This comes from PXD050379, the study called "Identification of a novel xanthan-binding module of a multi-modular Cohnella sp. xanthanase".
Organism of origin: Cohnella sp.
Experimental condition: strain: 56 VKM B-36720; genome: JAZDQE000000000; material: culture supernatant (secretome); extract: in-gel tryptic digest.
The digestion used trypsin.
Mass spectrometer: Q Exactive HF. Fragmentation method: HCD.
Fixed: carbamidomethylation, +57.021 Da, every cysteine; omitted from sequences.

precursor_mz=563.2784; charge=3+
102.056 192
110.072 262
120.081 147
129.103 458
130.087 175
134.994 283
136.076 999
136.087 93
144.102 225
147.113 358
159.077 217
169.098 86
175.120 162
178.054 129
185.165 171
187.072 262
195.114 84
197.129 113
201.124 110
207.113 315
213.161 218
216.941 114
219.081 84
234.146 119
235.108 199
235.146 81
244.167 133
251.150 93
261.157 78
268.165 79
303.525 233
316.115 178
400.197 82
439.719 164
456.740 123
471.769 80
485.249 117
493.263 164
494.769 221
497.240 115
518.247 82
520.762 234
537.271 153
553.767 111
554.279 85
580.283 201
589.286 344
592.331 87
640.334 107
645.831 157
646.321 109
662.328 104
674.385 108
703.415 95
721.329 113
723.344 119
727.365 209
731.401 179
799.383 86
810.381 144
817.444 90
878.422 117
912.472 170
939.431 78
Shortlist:
  AYYLHN(+0.98)GHGDVTALR - fairly confident
Explained peaks:
102.056 192 unknown
110.072 262 immonium H
120.081 147 unknown
129.103 458 unknown
130.087 175 unknown
134.994 283 unknown
136.076 999 immonium Y
136.087 93 unknown
144.102 225 unknown
147.113 358 unknown
159.077 217 unknown
169.098 86 unknown
175.120 162 y1
178.054 129 unknown
185.165 171 unknown
187.072 262 unknown
195.114 84 unknown
197.129 113 unknown
201.124 110 unknown
207.113 315 a2
213.161 218 unknown
216.941 114 unknown
219.081 84 unknown
234.146 119 unknown
235.108 199 b2
235.146 81 unknown
244.167 133 unknown
251.150 93 unknown
261.157 78 unknown
268.165 79 unknown
303.525 233 unknown
316.115 178 unknown
400.197 82 unknown
439.719 164 unknown
456.740 123 unknown
471.769 80 unknown
485.249 117 y13^3+
493.263 164 unknown
494.769 221 unknown
497.240 115 unknown
518.247 82 unknown
520.762 234 y10^2+
537.271 153 unknown
553.767 111 unknown
554.279 85 unknown
580.283 201 y11-18^2+
589.286 344 y11^2+
592.331 87 unknown
640.334 107 unknown
645.831 157 y12^2+
646.321 109 unknown
662.328 104 unknown
674.385 108 y6
703.415 95 unknown
721.329 113 unknown
723.344 119 unknown
727.365 209 y13^2+
731.401 179 y7
799.383 86 unknown
810.381 144 unknown
817.444 90 unknown
878.422 117 unknown
912.472 170 unknown
939.431 78 unknown